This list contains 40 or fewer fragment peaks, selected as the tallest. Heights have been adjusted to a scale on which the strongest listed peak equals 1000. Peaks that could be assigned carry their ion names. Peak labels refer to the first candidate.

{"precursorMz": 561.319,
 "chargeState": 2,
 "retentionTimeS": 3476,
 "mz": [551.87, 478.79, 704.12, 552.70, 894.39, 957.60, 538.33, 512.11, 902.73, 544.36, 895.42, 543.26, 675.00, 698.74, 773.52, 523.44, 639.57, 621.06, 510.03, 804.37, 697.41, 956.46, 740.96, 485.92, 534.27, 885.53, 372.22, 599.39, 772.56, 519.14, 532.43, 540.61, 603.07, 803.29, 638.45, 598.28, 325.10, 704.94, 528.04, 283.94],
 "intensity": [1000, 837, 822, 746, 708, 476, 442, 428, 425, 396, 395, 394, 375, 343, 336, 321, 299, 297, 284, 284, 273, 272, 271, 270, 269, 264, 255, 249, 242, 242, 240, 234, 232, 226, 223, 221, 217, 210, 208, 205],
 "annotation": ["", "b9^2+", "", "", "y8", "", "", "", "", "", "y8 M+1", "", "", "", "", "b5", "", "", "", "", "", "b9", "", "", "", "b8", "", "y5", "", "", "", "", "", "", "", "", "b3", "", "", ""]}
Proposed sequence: KVPVVQAYAF (90%)
PTMs: none | Calculated monoisotopic mass: 1120.6281 Da | Backbone bonds with an ion: 5 of 9 | Observed mass: 1120.623 Da

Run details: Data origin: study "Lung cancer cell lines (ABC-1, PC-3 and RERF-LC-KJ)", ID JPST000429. Species: Homo sapiens. Conditions of this sample: strain: ABC-1; material: cells; health: lung adenocarcinoma. Peptides were produced with trypsin as the protease. MS/MS on LTQ Orbitrap, fragmentation by CID. Fragment tolerance: 0.5 m/z.